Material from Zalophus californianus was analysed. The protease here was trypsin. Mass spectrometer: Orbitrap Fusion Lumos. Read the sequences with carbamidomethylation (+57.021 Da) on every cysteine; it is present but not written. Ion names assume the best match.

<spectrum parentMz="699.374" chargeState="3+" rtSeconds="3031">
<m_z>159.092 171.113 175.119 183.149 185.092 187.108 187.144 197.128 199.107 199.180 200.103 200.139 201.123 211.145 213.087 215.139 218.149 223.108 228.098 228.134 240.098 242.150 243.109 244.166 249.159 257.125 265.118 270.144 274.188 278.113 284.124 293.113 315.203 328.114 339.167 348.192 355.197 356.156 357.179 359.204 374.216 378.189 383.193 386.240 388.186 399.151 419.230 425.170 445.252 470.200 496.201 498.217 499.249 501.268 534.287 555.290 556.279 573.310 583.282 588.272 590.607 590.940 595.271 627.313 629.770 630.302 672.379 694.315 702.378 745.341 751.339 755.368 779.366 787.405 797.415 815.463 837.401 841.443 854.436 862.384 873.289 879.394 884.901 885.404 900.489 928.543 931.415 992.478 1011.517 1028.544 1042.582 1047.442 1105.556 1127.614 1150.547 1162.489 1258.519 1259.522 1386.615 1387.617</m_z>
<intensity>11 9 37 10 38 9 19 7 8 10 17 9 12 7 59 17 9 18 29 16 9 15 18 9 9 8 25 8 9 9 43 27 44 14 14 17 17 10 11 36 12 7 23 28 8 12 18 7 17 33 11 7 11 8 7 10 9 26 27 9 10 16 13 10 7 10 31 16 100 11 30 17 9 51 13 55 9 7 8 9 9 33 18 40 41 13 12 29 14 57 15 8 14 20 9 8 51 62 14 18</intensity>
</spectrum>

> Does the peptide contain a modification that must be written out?
None to report.

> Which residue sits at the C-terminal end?
That is arginine (R).

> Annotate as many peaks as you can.
175.119 → y1
374.216 → y3
445.252 → y4
573.310 → y5
672.379 → y6
787.405 → y7
900.489 → y8
1028.544 → y9
1127.614 → y10
215.139 → b2
841.443 → b8
556.279 → y5-NH3
1011.517 → y9-NH3
197.128 → b2-H2O
187.144 → a2

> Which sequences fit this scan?
ITPTATQQQVQLDVQAAQR
P(correct): 99%
Other possibilities: -
Apparently also in the isolation window: IPDPDAVKPDDWDEDAPAK [z=3] - b2 211.145, y2 218.149, y3 315.203, y4 386.240, y5 501.268, y7 745.341, y8 931.415, y11 1258.519, y12 1386.615